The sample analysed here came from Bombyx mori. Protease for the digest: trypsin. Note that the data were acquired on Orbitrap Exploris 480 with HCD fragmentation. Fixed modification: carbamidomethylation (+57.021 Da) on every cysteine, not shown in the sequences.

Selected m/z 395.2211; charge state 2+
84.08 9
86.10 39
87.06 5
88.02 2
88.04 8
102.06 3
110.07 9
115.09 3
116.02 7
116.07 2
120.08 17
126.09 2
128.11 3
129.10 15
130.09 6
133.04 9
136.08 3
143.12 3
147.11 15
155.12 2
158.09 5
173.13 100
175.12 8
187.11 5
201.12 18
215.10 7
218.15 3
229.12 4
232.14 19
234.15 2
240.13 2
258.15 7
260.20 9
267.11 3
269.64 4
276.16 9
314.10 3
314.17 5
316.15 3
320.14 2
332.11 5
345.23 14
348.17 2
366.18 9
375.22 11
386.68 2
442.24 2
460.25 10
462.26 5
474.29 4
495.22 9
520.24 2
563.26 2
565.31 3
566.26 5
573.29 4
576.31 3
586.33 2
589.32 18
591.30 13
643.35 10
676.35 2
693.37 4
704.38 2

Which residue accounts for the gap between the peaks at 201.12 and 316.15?
Delta = 115.03; match: aspartate (D) (residue mass 115.03).

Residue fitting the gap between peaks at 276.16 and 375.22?
It works out to 99.06, which fits valine (V) (residue mass 99.07).

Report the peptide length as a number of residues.
It contains 7 residues.

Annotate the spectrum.
84.08 is immonium K-NH3, 86.10 is immonium L/I, 88.04 is immonium D, 102.06 is immonium E, 129.10 is y1-H2O, 130.09 is y1-NH3, 147.11 is y1, 173.13 is a2, 187.11 is internal DV-CO, 201.12 is b2, 215.10 is internal DV, 258.15 is y2-H2O, 276.16 is y2, 314.17 is internal DVV, 316.15 is b3, 375.22 is y3, 474.29 is y4, 589.32 is y5

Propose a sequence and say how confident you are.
{"SLDVVEK": 0.85, "LSDVVEK": 0.10}
More than one peptide fits the precursor and some of the fragments.
Probable second peptide in the scan: DLHEACDLGR [z=3] - 175.12 is y1, 229.12 is b2, 232.14 is y2, 345.23 is y3, 366.18 is b3, 460.25 is y4, 495.22 is b4, 566.26 is b5